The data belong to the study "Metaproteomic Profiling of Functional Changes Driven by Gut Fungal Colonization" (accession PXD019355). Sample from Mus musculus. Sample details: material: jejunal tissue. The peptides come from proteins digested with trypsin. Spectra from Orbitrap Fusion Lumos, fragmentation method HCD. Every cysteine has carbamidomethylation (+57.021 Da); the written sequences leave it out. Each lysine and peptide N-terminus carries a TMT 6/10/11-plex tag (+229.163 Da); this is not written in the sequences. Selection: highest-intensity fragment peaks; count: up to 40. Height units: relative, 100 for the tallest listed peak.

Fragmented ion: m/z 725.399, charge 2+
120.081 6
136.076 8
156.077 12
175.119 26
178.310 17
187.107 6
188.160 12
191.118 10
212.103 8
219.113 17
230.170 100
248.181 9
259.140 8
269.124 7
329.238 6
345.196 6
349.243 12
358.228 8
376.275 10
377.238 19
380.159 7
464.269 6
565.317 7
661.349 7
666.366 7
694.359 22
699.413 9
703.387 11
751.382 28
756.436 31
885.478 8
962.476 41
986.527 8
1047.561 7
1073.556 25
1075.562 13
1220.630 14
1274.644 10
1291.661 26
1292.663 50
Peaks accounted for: 175.12 [y1 +R], 699.41 [y6], 756.44 [y7 +G], 885.48 [y8 +E], 986.53 [y9 +T], 1073.56 [y10 +S], 377.24 [b1 +F], 464.27 [b2 +S], 565.32 [b3 +T], 694.36 [b4 +E], 751.38 [b5 +G], 962.48 [b7 +PN], 1075.56 [b8 +L], 259.14 [y2-NH3], 349.24 [a1], 666.37 [a4], 1047.56 [a8], 212.10 [int. PN], 269.12 [int. GPN], 120.08 [Imm-F], 230.17 [cleaved tag]
Sequences that fit:
1. FSTEGPNLVTR - 99%
Formula: C61[13C]4H105N16[15N]O20 | Explained intensity: 62% | Bond coverage: 8 of 10 | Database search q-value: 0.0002 | Precursor neutral mass: 1448.783 Da | Peptide ends: one end was not made by the enzyme